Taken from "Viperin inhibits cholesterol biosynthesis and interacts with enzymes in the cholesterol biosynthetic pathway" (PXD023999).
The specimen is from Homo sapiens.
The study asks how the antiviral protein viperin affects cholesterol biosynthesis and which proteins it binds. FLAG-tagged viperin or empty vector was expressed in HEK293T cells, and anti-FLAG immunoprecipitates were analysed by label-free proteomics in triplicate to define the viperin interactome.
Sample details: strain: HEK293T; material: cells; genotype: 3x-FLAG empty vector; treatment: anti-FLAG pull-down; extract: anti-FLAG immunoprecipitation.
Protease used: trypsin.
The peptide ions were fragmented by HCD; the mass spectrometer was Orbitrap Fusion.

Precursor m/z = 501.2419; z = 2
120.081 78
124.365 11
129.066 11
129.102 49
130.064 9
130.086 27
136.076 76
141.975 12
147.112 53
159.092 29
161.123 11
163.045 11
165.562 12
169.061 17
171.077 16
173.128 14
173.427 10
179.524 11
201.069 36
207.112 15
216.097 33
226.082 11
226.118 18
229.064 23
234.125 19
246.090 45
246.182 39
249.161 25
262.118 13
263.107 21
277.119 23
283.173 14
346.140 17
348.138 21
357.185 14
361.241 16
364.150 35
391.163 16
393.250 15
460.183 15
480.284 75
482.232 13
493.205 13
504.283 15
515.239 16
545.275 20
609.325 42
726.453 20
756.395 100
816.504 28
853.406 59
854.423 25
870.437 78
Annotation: 147.112 -> y1, 246.182 -> y2, 393.250 -> y3, 480.284 -> y4, 609.325 -> y5, 756.395 -> y6, 870.437 -> y7, 246.090 -> b2, 129.102 -> y1-H2O, 130.086 -> y1-NH3, 853.406 -> y7-NH3, 229.064 -> b2-NH3, 234.125 -> internal NF-CO, 262.118 -> internal NF, 277.119 -> internal FE, 346.140 -> internal FES-H2O, 364.150 -> internal FES, 391.163 -> internal NFE, 120.081 -> immonium F
Proposed sequence: MNFESFVK
Reliability: 0.99
Formula: C46H68N10O13S
Calculated mass: 1000.4688 Da
Share of listed intensity explained: 56%
Bond coverage: 7 of 7
Taxon: Homo sapiens